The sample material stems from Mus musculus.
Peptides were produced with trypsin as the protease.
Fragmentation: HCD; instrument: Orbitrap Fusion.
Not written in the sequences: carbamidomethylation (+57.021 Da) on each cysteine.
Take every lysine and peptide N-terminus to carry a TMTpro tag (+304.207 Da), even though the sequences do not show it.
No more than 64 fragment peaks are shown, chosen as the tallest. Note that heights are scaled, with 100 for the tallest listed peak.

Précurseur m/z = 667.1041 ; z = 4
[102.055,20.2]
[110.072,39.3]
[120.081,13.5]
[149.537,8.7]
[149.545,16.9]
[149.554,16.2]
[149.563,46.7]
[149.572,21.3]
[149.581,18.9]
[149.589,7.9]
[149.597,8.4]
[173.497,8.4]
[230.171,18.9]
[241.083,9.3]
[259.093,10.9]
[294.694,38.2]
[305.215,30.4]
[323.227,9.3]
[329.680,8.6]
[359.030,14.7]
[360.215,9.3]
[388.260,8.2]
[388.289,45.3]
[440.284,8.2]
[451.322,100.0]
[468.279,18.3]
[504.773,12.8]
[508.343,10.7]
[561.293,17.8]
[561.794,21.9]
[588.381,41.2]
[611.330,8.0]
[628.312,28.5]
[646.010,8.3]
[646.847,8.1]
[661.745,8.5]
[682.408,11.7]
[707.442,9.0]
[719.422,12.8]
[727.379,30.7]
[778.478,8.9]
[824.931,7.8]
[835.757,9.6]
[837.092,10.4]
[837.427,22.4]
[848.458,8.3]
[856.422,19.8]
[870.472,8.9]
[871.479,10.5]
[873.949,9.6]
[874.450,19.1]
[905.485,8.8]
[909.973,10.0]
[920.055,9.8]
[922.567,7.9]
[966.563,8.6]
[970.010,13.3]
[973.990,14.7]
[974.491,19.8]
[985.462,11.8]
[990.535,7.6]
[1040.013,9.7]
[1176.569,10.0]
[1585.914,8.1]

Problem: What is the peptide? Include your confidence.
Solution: YCVEEEEKAAEMHK, probability 90%

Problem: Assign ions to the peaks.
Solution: 451.322 = y(1), 588.381 = y(2), 294.694 = y(2)(2+), 719.422 = y(3), 360.215 = y(3)(2+), 848.458 = y(4), 990.535 = y(6), 905.485 = y(10)(2+), 970.010 = y(11)(2+), 468.279 = b(1), 628.312 = b(2), 727.379 = b(3), 856.422 = b(4), 985.462 = b(5), 873.949 = b(9)(2+), 973.990 = b(11)(2+), 440.284 = a(1), 102.055 = Imm-E, 110.072 = Imm-H, 305.215 = tag ion, 874.450 = b(9)(2+) iso1, 974.491 = b(11)(2+) iso1

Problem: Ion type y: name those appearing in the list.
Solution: y1, y2, y3, y4, y6, y10 and y11.